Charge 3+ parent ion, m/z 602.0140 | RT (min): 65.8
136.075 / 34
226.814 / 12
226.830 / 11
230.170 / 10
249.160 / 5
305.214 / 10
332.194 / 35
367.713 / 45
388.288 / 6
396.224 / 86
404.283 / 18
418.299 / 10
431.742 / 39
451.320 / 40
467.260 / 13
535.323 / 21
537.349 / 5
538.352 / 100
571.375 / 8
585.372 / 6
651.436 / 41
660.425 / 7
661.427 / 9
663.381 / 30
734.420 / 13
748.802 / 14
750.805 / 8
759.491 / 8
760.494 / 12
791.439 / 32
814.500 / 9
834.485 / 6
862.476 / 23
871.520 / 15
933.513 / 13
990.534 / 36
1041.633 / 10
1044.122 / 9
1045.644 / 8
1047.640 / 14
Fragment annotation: [(451.32, "y1 +K[TMTpro]"), (538.35, "y2 +S"), (651.44, "y3 +L"), (814.50, "y4 +Y"), (871.52, "y5 +G"), (404.28, "b1 +[TMTpro]-V"), (535.32, "b2 +M"), (663.38, "b3 +Q"), (734.42, "b4 +A"), (791.44, "b5 +G"), (862.48, "b6 +A"), (933.51, "b7 +A"), (990.53, "b8 +G"), (834.49, "a6"), (136.08, "imm. Y"), (305.21, "cleaved tag")]
Likeliest peptide: [TMTpro]-VMQAGAAGYLSK[TMTpro] (99%)
Modified residues: a TMTpro tag on the N-terminus and a TMTpro tag on K12; Calculated mass: 1803.0210 Da; Precursor error: -0.5 ppm; Explained intensity: 53%; Bond coverage: 11 of 11; Precursor neutral mass: 1803.020 Da

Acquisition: Proteolytic enzyme: trypsin. Spectrometer: Orbitrap Fusion Lumos.